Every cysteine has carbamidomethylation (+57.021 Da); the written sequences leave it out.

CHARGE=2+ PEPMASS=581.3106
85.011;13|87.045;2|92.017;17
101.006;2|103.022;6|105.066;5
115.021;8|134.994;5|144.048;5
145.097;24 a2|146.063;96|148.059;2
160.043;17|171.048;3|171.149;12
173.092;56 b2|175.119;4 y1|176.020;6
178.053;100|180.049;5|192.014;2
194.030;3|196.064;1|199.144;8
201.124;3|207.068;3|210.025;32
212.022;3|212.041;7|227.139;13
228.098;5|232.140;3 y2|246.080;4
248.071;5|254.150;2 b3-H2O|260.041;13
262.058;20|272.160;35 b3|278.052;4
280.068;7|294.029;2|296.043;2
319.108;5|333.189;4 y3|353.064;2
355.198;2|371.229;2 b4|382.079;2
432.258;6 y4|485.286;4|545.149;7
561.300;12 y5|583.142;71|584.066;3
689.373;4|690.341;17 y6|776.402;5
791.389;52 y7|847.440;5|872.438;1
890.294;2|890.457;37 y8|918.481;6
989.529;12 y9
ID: TAVVTEEVTGR
Est. probability: 99%
Modifications: none
Precursor error: +2.5 ppm
Explained intensity: 32%
Bond coverage: 9 of 10
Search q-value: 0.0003
Measured neutral mass: 1160.607 Da
Residues the ladder does not order: T1-A2

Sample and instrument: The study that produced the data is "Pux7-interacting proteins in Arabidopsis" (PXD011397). Species: Arabidopsis thaliana. The proteins had been digested by trypsin. Instrument = Q Exactive; fragmentation = HCD.